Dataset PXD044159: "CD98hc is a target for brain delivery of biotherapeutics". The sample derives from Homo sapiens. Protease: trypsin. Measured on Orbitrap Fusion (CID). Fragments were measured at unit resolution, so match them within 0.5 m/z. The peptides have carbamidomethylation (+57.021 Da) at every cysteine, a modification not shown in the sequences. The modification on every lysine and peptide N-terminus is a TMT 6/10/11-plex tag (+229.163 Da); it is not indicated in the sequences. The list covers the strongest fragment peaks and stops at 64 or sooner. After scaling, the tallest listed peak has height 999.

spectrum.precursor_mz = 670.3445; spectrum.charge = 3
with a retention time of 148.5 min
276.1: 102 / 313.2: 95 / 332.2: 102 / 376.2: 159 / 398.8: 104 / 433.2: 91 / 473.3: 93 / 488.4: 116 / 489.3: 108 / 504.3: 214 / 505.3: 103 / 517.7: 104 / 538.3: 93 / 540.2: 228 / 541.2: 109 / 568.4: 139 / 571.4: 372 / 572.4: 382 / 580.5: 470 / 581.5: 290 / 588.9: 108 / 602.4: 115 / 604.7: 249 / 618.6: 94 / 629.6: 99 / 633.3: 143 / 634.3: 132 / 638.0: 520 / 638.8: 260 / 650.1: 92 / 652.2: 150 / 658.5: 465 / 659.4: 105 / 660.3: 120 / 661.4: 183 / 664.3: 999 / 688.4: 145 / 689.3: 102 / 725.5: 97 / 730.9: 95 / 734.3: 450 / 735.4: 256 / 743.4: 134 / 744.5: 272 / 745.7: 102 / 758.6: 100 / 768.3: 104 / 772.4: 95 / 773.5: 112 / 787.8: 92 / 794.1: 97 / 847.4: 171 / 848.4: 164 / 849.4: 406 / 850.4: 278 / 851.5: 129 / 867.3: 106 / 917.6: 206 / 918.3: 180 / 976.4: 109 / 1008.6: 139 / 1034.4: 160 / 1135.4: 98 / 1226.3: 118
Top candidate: FYPPDPSQLTEDITR isolated at M+1
Reliability: 90%
Formula: C88[13C]4H139N20[15N]O29; Intensity explained: 46%; Taxon: Homo sapiens; Neutral mass: 2008.012 Da (M+1 peak); Stretches of unproven order: F1-Y2, P3-D5, P6-S7, L9-T10, D12-I13
Fragment matches: y2 +TR at 276.1, y4 +DI at 504.3, y5 +E at 633.3, y7 +LT at 847.4, y8++ +Q at 488.4, y10++ +PS at 580.5, b2 +FY at 540.2, b5 +PPD at 849.4, b7++ +PS at 517.7, b10++ +QLT at 688.4, b14++ at 917.6, y10-H2O++ at 571.4, b8-H2O++ at 572.4, b9++ or y11++ at 638.0, y6 or b4 at 734.3, precursor-H2O+++ at 664.3, b2 iso1 at 541.2, b5 iso1 at 850.4